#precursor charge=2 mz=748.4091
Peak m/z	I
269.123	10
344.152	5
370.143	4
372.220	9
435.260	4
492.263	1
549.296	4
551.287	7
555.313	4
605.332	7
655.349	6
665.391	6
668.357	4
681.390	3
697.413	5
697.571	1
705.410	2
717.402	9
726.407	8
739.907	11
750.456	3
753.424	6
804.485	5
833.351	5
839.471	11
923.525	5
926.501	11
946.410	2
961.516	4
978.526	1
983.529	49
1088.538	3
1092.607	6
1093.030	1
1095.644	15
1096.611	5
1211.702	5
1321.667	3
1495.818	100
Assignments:
* 269.123 = b3-H2O
* 492.263 = y9++
* 655.349 = y5
* 739.907 = precursor-NH3++
* 753.424 = b8-NH3
* 839.471 = y7
* 926.501 = y8
* 961.516 = b10-NH3
* 978.526 = b10
* 983.529 = y9
* 1096.611 = y10
* 1495.818 = precursor
Proposed sequence: ASQIIGSLAHLTER
P(correct): 90%
Matched intensity: 62%; Bonds covered: 6 of 13; Taxon: Periconia digitata; Measured neutral mass: 1494.804 Da; Order taken from the database: A1-I4, L8-A9, L11-R14

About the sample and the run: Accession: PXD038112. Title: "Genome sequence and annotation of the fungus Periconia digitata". The sample is from Periconia digitata. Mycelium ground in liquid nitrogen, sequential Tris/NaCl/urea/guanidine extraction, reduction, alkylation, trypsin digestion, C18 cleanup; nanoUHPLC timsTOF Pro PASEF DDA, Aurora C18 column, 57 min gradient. Experimental condition: strain: Y3 (CNCM I-4278); material: mycelium. Proteins were subjected to digestion with trypsin. Instrument = timsTOF Pro.